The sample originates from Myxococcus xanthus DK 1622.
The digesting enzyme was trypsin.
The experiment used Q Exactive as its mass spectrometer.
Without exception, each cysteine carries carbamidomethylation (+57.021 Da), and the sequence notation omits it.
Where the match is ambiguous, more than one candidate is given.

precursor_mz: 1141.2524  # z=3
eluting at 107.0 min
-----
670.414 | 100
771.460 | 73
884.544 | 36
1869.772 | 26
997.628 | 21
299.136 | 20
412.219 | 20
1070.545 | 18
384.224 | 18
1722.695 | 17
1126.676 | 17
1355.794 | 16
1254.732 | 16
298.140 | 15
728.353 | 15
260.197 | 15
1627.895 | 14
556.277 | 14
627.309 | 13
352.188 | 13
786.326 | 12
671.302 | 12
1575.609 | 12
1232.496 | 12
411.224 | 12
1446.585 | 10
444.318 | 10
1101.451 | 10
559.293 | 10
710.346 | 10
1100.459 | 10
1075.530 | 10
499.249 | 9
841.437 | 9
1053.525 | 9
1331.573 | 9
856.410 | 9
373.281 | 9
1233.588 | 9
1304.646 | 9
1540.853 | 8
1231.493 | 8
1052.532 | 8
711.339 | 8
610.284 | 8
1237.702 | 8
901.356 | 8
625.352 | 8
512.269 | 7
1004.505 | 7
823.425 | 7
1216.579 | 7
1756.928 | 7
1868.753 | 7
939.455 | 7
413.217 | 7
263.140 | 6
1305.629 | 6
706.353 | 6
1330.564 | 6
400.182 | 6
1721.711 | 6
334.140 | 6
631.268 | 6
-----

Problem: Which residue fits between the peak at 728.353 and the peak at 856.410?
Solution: With a residue mass of 128.059, glutamine (Q) matches the gap of 128.057.

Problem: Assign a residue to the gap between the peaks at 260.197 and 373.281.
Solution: Gap of 113.084 observed, consistent with residue mass 113.084 for leucine or isoleucine (L/I).

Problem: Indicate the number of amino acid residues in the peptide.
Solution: Residues: 31.

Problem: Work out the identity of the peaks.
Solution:
| m/z | ion |
|---|---|
| 260.197 | y2 |
| 298.140 | int(PEA) |
| 334.140 | int(AFD) |
| 373.281 | y3 |
| 400.182 | int(PTSN) |
| 411.224 | int(PEAI) |
| 444.318 | y4 |
| 499.249 | int(PTSNV) |
| 627.309 | int(PTSNVQ) |
| 670.414 | y6 |
| 710.346 | b7-H2O |
| 711.339 | b7-NH3 |
| 728.353 | b7 |
| 771.460 | y7 |
| 856.410 | b8 |
| 884.544 | y8 |
| 939.455 | b9-H2O |
| 997.628 | y9 |
| 1052.532 | b10-H2O |
| 1053.525 | b10-NH3 |
| 1070.545 | b10 |
| 1126.676 | y10 |
| 1216.579 | b11-NH3 |
| 1237.702 | y11-NH3 |
| 1254.732 | y11 |
| 1304.646 | b12 |
| 1355.794 | y12 |
| 1540.853 | y14 |
| 1627.895 | y15 |
| 1756.928 | y16 |

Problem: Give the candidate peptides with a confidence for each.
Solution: TQPTSNVQTLYAFDVESGQTQELLTPEAILK
Reliability: 99%
Apparently also in the isolation window: SPNIFFEDVMAQDDDFFDK (2+), giving b3 299.136, b4 412.219, y4 556.277, y5 671.302, b6 706.353, y6 786.326, y7 901.356, y9 1100.459, y10 1231.493, y11 1330.564